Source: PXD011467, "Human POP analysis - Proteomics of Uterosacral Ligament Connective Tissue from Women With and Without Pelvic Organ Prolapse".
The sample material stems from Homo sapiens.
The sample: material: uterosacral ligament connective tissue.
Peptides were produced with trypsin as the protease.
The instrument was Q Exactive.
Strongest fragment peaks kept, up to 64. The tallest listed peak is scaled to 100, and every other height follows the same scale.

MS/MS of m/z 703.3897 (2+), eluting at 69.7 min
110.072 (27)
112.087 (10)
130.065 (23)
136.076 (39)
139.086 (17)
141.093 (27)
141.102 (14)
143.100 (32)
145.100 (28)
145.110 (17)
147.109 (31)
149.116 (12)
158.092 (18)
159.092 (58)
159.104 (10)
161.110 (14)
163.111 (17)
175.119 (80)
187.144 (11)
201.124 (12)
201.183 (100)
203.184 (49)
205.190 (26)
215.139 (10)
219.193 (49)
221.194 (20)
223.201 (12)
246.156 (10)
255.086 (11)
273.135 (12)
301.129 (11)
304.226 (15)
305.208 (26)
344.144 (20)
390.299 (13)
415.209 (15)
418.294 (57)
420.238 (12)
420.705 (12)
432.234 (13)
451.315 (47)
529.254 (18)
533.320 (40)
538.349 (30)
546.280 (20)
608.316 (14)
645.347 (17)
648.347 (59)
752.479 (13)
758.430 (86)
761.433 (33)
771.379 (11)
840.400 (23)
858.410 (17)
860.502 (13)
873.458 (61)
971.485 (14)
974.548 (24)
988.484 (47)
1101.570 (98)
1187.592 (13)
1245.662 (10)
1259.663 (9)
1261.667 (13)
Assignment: (itraq8)-LDDLVNWAR (99%)
Calculated mass: 1404.7668 Da
Precursor mass error: -1.4 ppm
Bonds covered: 8 of 8
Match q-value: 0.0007
Assignments:
ion	m/z
Imm-R-NH3	112.087
y_1-NH3+	158.092
Imm-W	159.092
y_1+	175.119
y_2+	246.156
int(DDL)	344.144
a_1+	390.299
y_3-NH3+	415.209
b_1+	418.294
y_3+	432.234
y_4-NH3+	529.254
b_2+	533.320
y_4+	546.280
y_5+	645.347
b_3+	648.347
y_6+	758.430
b_4+	761.433
b_5+	860.502
y_7+	873.458
b_6+	974.548
y_8+	988.484